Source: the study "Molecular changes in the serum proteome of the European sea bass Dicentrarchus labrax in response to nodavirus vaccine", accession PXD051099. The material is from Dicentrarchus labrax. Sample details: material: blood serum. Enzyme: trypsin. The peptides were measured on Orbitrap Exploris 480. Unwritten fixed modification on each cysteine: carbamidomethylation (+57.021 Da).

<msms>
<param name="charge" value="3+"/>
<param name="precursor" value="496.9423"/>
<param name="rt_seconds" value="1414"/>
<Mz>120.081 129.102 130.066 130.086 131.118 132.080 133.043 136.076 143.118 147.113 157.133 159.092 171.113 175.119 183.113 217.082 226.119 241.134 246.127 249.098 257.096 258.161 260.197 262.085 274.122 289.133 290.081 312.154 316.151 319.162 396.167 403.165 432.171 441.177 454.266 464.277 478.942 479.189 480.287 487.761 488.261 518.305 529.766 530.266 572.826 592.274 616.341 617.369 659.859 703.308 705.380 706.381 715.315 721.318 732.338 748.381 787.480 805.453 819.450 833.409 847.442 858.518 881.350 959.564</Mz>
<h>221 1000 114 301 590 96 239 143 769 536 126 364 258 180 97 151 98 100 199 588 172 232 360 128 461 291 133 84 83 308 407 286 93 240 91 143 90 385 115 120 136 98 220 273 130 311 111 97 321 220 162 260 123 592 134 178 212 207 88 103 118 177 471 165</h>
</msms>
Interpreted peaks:
mz,ion
175.119,y1
518.305,y5
617.369,y6
787.480,y8
858.518,y9
959.564,y10
480.287,y10²⁺
572.826,y12²⁺
616.341,y13²⁺
659.859,y14²⁺
171.113,b2
143.118,a2
Candidate: AVSSGQTAGLVKASGR
Confidence in the match: 99%
PTMs: none
Chemical formula: C61H109N21O22
Monoisotopic mass: 1487.8056 Da
Backbone bonds with an ion: 9 of 15
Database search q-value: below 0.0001
Order taken from the database: A1-V2, G5-Q6, G9-L10, K12-G15